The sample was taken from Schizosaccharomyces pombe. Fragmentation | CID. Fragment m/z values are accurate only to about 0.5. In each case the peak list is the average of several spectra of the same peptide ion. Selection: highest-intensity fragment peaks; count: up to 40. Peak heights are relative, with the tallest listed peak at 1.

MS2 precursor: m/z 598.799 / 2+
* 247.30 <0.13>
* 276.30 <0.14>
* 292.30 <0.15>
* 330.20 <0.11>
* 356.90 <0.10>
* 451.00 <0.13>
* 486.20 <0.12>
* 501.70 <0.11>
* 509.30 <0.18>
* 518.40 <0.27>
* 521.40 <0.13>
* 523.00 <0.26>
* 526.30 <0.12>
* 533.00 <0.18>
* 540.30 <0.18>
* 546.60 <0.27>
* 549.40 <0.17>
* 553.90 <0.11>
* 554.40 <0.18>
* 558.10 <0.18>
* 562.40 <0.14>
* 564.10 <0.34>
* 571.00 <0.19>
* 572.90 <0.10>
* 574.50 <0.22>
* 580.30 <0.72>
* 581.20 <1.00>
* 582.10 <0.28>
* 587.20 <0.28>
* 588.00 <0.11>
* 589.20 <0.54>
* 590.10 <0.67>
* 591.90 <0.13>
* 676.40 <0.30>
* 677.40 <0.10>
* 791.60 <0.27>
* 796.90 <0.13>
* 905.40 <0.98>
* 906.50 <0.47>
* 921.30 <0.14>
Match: YKNDASEITR [high, 99%]
Modified residues: none; Chemical formula: C50H81N15O19; Bond coverage: 5 of 9; Species: Schizosaccharomyces pombe
Fragment annotation: 276.30: y2 +TR | 518.40: y4 +EI | 676.40: y6 +AS | 791.60: y7 +D | 905.40: y8 +N | 292.30: b2 +YK | 521.40: b4 +ND | 921.30: b8 | 590.10: p-H2O^2 | 677.40: y6 13C | 906.50: y8 13C